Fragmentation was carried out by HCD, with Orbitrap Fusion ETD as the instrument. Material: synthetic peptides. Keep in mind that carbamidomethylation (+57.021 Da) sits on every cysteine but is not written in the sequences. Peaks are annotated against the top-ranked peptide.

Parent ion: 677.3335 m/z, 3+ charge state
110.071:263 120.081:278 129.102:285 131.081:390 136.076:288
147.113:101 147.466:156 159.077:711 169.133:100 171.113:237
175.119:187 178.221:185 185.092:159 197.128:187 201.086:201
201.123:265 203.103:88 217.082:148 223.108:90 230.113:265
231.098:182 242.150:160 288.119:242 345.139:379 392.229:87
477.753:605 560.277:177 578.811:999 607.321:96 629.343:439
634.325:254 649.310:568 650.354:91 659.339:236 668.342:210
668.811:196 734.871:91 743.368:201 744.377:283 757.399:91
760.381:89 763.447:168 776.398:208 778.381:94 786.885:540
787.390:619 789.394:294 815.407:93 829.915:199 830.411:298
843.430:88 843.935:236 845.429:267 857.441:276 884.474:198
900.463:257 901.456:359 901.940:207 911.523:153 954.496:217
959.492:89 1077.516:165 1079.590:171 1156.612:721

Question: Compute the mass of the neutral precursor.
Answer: 2028.979 Da, which is the difference m/z − 1.00728 multiplied by 3.

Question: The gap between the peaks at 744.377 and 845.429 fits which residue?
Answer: Observed 101.052, residue mass 101.048, matched to threonine (T).

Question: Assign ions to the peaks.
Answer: y1 at 175.119, y5 at 607.321, y6 at 744.377, y7 at 845.429, y10 at 1156.612, y10++ at 578.811, y13++ at 743.368, y14++ at 786.885, y15++ at 843.430, b2 at 159.077, b3 at 230.113, b4 at 345.139, y11-H2O++ at 634.325, y14-NH3++ at 778.381, a2 at 131.081, internal SEA at 288.119, H immonium at 110.071, y14++ isotope at 787.390

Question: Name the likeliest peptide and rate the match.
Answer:
1) SAADLSEAEPTLTHMSITR	99%

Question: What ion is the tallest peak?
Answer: The annotation at m/z 578.811 is y10++, which stands for the last 10 residues (PTLTHMSITR), charge 2+.

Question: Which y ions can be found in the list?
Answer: y1, y5, y6, y7, y10, y13, y14 and y15.

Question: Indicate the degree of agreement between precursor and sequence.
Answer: The calculated m/z equals 677.3335; accordingly, the error equals 0.0 ppm.

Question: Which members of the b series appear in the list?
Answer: b2, b3 and b4.